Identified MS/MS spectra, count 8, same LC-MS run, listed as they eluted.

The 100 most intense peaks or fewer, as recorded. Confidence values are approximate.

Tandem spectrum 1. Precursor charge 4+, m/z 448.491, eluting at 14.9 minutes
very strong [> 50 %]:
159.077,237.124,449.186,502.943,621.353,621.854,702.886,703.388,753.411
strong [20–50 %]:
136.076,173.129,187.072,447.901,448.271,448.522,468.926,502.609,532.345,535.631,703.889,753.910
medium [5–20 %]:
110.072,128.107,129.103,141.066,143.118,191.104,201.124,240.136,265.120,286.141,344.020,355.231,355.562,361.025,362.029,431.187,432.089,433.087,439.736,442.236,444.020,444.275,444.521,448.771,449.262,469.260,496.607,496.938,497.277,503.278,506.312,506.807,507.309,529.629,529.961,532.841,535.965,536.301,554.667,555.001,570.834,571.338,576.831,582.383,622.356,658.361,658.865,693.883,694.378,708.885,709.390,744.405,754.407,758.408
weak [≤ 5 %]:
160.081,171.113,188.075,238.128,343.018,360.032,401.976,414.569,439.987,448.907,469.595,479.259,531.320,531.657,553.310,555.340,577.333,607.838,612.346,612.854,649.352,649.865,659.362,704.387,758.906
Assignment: DAVTYTEHAKRKTVTA - near certain
Peak identities:
- 191.104: y2 +TA
- 506.312: y9++
- 570.834: y10++ +E
- 621.353: y11++ +T
- 414.569: y11+++
- 702.886: y12++ +Y
- 468.926: y12+++
- 753.411: y13++ +T
- 502.609: y13+++
- 535.631: y14+++ +V
- 401.976: y14++++
- 187.072: b2 +DA
- 286.141: b3 +V
- 612.346: y11-H2O++
- 693.883: y12-H2O++
- 744.405: y13-H2O++
- 159.077: a2
- 143.118: internal AV-CO
- 171.113: internal AV
- 173.129: internal VT-CO
- 201.124: internal VT
- 237.124: internal TY-CO
- 265.120: internal TY
- 110.072: Imm-H
- 136.076: Imm-Y
- 160.081: a2 iso1
- 188.075: b2 iso1
- 238.128: internal TY-CO iso1
- 469.260: y12+++ iso1
- 469.595: y12+++ iso2
- 502.943: y13+++ iso1
- 503.278: y13+++ iso2
- 535.965: y14+++ iso1
- 536.301: y14+++ iso2
- 571.338: y10++ iso1
- 621.854: y11++ iso1
- 622.356: y11++ iso2
- 703.388: y12++ iso1
- 703.889: y12++ iso2
- 704.387: y12++ iso3
- 753.910: y13++ iso1
- 754.407: y13++ iso2

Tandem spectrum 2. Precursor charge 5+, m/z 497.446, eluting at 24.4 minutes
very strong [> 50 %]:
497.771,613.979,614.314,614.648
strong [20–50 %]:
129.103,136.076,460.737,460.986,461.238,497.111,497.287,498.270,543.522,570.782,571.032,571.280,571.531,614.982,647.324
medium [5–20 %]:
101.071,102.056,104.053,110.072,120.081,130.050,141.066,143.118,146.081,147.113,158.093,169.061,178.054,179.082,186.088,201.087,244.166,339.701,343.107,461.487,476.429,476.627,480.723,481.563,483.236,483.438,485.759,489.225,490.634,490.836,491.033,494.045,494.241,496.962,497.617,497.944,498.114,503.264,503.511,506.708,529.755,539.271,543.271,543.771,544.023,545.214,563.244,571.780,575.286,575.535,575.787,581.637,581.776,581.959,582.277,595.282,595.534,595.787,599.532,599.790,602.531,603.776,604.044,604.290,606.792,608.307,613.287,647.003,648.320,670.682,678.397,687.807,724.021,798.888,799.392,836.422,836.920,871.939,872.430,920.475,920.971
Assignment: ANQC(+57.02)AVPAKDRVDC(+57.02)GYPHVTPK - near certain
Peak identities:
- 147.113: y1 +K
- 244.166: y2 +P
- 678.397: y6
- 339.701: y6++
- 529.755: y9++ +C(+57.02)GY
- 836.422: y14++
- 871.939: y15++ +A
- 920.475: y16++ +P
- 613.979: y16+++
- 647.003: y17+++ +V
- 670.682: y18+++ +A
- 724.021: y19+++ +C(+57.02)
- 483.236: y21^5 +NQ
- 186.088: b2 +AN
- 545.214: b5 +QC(+57.02)A
- 129.103: y1-H2O
- 169.061: b2-NH3
- 647.324: b12-NH3++
- 158.093: a2
- 494.045: parent-NH3^5
- 101.071: Imm-Q
- 110.072: Imm-H
- 136.076: Imm-Y
- 483.438: y21^5 iso1
- 494.241: parent-NH3^5 iso1
- 614.314: y16+++ iso1
- 614.648: y16+++ iso2
- 614.982: y16+++ iso3
- 836.920: y14++ iso1
- 920.971: y16++ iso1

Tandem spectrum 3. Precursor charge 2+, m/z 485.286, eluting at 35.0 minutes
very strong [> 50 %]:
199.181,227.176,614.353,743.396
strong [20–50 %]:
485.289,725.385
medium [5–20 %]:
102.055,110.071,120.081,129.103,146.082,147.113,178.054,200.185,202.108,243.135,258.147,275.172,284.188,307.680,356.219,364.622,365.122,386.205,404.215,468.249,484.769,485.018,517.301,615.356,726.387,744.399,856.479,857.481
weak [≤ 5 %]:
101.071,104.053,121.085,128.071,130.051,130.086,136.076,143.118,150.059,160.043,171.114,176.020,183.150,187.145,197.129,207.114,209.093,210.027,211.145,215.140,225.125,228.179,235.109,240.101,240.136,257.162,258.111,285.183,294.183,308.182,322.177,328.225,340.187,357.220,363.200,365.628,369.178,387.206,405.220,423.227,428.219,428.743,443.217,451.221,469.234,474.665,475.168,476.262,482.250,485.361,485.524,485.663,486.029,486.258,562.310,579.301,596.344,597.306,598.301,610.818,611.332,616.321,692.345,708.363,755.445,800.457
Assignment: LLEPIEQK - near certain
Peak identities:
- 147.113: y1 +K
- 275.172: y2 +Q
- 404.215: y3 +E
- 517.301: y4 +I
- 614.353: y5 +P
- 307.680: y5++
- 743.396: y6 +E
- 856.479: y7 +L
- 428.743: y7++
- 227.176: b2 +LL
- 356.219: b3 +E
- 129.103: y1-H2O
- 130.086: y1-NH3
- 257.162: y2-H2O
- 258.147: y2-NH3
- 386.205: y3-H2O
- 596.344: y5-H2O
- 725.385: y6-H2O
- 363.200: y6-H2O++
- 199.181: a2
- 328.225: a3
- 485.289: parent++
- 183.150: internal PI-CO
- 211.145: internal PI
- 215.140: internal LE-CO
- 225.125: internal LE-H2O
- 240.101: internal EQ-H2O
- 243.135: internal LE
- 258.111: internal EQ
- 322.177: internal LEP-H2O
- 340.187: internal LEP
- 468.249: internal PIEQ
- 469.234: internal EPIE
- 101.071: Imm-Q
- 102.055: Imm-E
- 200.185: a2 iso1
- 228.179: b2 iso1
- 308.182: y5++ iso1
- 357.220: b3 iso1
- 387.206: y3-H2O iso1
- 405.220: y3 iso1
- 615.356: y5 iso1
- 726.387: y6-H2O iso1
- 744.399: y6 iso1
- 857.481: y7 iso1

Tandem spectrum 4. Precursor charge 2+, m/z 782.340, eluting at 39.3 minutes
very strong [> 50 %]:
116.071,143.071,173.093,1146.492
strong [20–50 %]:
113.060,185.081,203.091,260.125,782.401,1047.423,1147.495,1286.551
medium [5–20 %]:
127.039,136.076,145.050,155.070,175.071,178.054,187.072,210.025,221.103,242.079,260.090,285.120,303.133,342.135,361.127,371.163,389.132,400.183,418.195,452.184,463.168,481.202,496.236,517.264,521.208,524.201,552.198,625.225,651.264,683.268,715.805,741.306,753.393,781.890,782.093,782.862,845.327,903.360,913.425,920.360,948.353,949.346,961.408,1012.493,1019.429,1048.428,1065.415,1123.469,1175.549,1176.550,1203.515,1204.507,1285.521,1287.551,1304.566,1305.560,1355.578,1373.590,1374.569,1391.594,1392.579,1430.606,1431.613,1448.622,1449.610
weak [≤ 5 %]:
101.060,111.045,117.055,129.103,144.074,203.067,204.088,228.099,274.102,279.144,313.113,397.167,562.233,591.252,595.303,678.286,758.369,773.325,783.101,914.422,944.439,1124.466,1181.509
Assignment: DSGEYVC(+57.02)HVVGTSGP - very likely
Peak identities:
- 116.071: y1 +P
- 173.093: y2 +G
- 260.125: y3 +S
- 418.195: y5 +GT
- 517.264: y6 +V
- 753.393: y8 +HV
- 913.425: y9 +C(+57.02)
- 1012.493: y10 +V
- 1175.549: y11 +Y
- 203.067: b2 +DS
- 260.090: b3 +G
- 389.132: b4 +E
- 552.198: b5 +Y
- 651.264: b6 +V
- 948.353: b8 +C(+57.02)H
- 1047.423: b9 +V
- 1146.492: b10 +V
- 1203.515: b11 +G
- 1304.566: b12 +T
- 1391.594: b13 +S
- 1448.622: b14 +G
- 400.183: y5-H2O
- 242.079: b3-H2O
- 1286.551: b12-H2O
- 1373.590: b13-H2O
- 1430.606: b14-H2O
- 715.805: b14-H2O++
- 175.071: a2
- 524.201: a5
- 920.360: a8
- 1019.429: a9
- 187.072: internal GE
- 274.102: internal SGE
- 303.133: internal GTSG
- 397.167: internal VC(+57.02)H
- 496.236: internal VC(+57.02)HV
- 136.076: Imm-Y
- 914.422: y9 iso1
- 1048.428: b9 iso1
- 1147.495: b10 iso1
- 1176.550: y11 iso1
- 1287.551: b12-H2O iso1
- 1305.560: b12 iso1
- 1431.613: b14-H2O iso1

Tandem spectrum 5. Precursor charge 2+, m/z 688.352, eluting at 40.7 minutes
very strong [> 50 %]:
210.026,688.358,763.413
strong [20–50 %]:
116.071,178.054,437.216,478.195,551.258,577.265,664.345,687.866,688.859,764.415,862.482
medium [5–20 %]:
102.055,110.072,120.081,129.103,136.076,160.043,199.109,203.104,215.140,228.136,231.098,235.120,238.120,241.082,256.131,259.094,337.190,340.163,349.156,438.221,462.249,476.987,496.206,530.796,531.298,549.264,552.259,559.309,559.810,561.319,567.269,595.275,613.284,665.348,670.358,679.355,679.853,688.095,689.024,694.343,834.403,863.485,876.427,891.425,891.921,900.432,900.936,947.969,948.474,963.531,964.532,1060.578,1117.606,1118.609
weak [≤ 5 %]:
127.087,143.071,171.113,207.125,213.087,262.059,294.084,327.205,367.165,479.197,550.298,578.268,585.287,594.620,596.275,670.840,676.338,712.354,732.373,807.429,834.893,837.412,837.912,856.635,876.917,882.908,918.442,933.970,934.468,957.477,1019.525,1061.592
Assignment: EEGPTVVLNPHPS - near certain
Peak identities:
- 203.104: y2 +PS
- 340.163: y3 +H
- 437.216: y4 +P
- 551.258: y5 +N
- 664.345: y6 +L
- 763.413: y7 +V
- 862.482: y8 +V
- 963.531: y9 +T
- 1060.578: y10 +P
- 530.796: y10++
- 1117.606: y11 +G
- 559.309: y11++
- 259.094: b2 +EE
- 613.284: b6
- 712.354: b7 +V
- 550.298: y11-H2O++
- 241.082: b2-H2O
- 496.206: b5-H2O
- 595.275: b6-H2O
- 694.343: b7-H2O
- 807.429: b8-H2O
- 102.055: a1
- 231.098: a2
- 585.287: a6
- 171.113: internal PT-CO
- 199.109: internal PT
- 207.125: internal PH-CO
- 228.136: internal LN
- 235.120: internal PH
- 238.120: internal GPT-H2O
- 256.131: internal GPT
- 327.205: internal VLN
- 462.249: internal LNPH
- 110.072: Imm-H
- 438.221: y4 iso1
- 531.298: y10++ iso1
- 552.259: y5 iso1
- 559.810: y11++ iso1
- 596.275: b6-H2O iso1
- 665.348: y6 iso1
- 764.415: y7 iso1
- 863.485: y8 iso1
- 964.532: y9 iso1
- 1118.609: y11 iso1

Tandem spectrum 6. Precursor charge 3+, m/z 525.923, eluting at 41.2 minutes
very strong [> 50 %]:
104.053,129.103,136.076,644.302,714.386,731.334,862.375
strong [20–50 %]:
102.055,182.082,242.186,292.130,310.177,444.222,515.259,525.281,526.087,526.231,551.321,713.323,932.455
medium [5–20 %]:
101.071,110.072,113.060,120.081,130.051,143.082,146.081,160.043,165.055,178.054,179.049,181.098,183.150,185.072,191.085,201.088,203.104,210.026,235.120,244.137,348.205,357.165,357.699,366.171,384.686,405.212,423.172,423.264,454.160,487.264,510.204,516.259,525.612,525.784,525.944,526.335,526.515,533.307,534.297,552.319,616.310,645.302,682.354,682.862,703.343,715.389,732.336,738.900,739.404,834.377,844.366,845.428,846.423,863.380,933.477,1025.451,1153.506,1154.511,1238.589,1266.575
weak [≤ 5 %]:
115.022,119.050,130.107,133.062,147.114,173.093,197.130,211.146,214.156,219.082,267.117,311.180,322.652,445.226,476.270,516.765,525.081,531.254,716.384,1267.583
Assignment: SRAEAESMYQIKY - near certain
Peak identities:
- 182.082: y1 +Y
- 310.177: y2 +K
- 423.264: y3 +I
- 551.321: y4 +Q
- 714.386: y5 +Y
- 357.699: y5++
- 845.428: y6 +M
- 932.455: y7 +S
- 531.254: y8++ +E
- 244.137: b2 +SR
- 444.222: b4 +AE
- 515.259: b5 +A
- 644.302: b6 +E
- 322.652: b6++
- 731.334: b7 +S
- 366.171: b7++
- 862.375: b8 +M
- 1025.451: b9 +Y
- 1153.506: b10 +Q
- 1266.575: b11 +I
- 533.307: y4-H2O
- 534.297: y4-NH3
- 713.323: b7-H2O
- 357.165: b7-H2O++
- 844.366: b8-H2O
- 423.172: b8-NH3++
- 487.264: a5
- 616.310: a6
- 703.343: a7
- 834.377: a8
- 1238.589: a11
- 173.093: internal AE-CO
- 191.085: internal SM-CO
- 201.088: internal AE
- 219.082: internal SM
- 242.186: internal IK
- 292.130: internal YQ
- 405.212: internal YQI
- 510.204: internal SMYQ
- 101.071: Imm-Q
- 102.055: Imm-E
- 104.053: Imm-M
- 136.076: Imm-Y
- 311.180: y2 iso1
- 445.226: b4 iso1
- 516.259: b5 iso1
- 552.319: y4 iso1
- 645.302: b6 iso1
- 715.389: y5 iso1
- 732.336: b7 iso1
- 846.423: y6 iso1
- 863.380: b8 iso1
- 1154.511: b10 iso1
- 1267.583: b11 iso1

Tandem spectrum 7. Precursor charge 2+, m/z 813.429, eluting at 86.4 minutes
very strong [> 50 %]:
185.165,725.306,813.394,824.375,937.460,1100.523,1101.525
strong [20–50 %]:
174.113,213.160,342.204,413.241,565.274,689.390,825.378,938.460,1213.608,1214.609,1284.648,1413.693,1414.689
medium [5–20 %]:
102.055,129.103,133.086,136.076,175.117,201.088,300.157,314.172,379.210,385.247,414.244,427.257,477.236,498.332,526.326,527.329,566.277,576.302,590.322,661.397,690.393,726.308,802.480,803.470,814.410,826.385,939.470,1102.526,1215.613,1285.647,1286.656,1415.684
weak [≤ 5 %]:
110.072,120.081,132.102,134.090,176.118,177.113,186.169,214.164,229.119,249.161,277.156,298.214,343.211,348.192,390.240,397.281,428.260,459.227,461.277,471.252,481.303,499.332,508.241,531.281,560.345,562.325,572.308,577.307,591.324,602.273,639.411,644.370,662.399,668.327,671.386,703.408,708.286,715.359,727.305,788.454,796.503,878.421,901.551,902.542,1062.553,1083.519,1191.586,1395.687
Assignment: LVEALYLVC(+57.02)GERGF - very likely
Peak identities:
- 379.210: y3 +RGF
- 565.274: y5 +GE
- 725.306: y6 +C(+57.02)
- 824.375: y7 +V
- 937.460: y8 +L
- 1100.523: y9 +Y
- 1213.608: y10 +L
- 1284.648: y11 +A
- 1413.693: y12 +E
- 213.160: b2 +LV
- 342.204: b3 +E
- 413.241: b4 +A
- 526.326: b5 +L
- 689.390: b6 +Y
- 802.480: b7 +L
- 901.551: b8 +V
- 708.286: y6-NH3
- 1395.687: y12-H2O
- 185.165: a2
- 385.247: a4
- 498.332: a5
- 661.397: a6
- 201.088: internal EA
- 229.119: internal VE
- 249.161: internal LY-CO
- 277.156: internal LY
- 300.157: internal VEA
- 314.172: internal EAL
- 348.192: internal ALY
- 390.240: internal LYL
- 461.277: internal ALYL
- 477.236: internal EALY
- 102.055: Imm-E
- 120.081: Imm-F
- 136.076: Imm-Y
- 186.169: a2 iso1
- 214.164: b2 iso1
- 414.244: b4 iso1
- 499.332: a5 iso1
- 527.329: b5 iso1
- 566.277: y5 iso1
- 662.399: a6 iso1
- 690.393: b6 iso1
- 726.308: y6 iso1
- 727.305: y6 iso2
- 825.378: y7 iso1
- 826.385: y7 iso2
- 938.460: y8 iso1
- 939.470: y8 iso2
- 1101.525: y9 iso1
- 1102.526: y9 iso2
- 1214.609: y10 iso1
- 1215.613: y10 iso2
- 1285.647: y11 iso1
- 1286.656: y11 iso2
- 1414.689: y12 iso1
- 1415.684: y12 iso2

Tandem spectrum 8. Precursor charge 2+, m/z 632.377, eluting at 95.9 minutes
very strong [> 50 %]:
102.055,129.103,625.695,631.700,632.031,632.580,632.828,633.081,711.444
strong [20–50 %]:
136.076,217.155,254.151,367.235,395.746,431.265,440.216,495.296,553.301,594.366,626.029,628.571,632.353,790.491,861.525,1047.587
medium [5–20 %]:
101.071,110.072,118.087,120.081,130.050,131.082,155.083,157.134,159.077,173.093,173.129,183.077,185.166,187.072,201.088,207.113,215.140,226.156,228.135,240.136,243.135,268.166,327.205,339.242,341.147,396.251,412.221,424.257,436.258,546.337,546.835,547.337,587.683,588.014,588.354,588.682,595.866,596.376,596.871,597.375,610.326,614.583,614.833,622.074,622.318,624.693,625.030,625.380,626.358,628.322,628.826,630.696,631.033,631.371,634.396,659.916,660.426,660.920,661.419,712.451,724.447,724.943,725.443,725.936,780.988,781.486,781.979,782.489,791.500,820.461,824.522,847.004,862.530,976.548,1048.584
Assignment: DAPGVIPGIVGAVV - very likely
Peak identities:
- 118.087: y1 +V
- 217.155: y2 +V
- 711.444: y8
- 824.522: y9 +I
- 187.072: b2 +DA
- 341.147: b4 +PG
- 440.216: b5 +V
- 553.301: b6 +I
- 820.461: b9 +PGI
- 976.548: b11 +VG
- 1047.587: b12 +A
- 327.205: y4-H2O
- 159.077: a2
- 412.221: a5
- 712.451: y8 iso1
- 1048.584: b12 iso1

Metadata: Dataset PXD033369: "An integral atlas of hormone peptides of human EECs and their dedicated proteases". Derived from Homo sapiens. The peptides were not produced by a protease digestion step. MS/MS acquired on Orbitrap Exploris 480.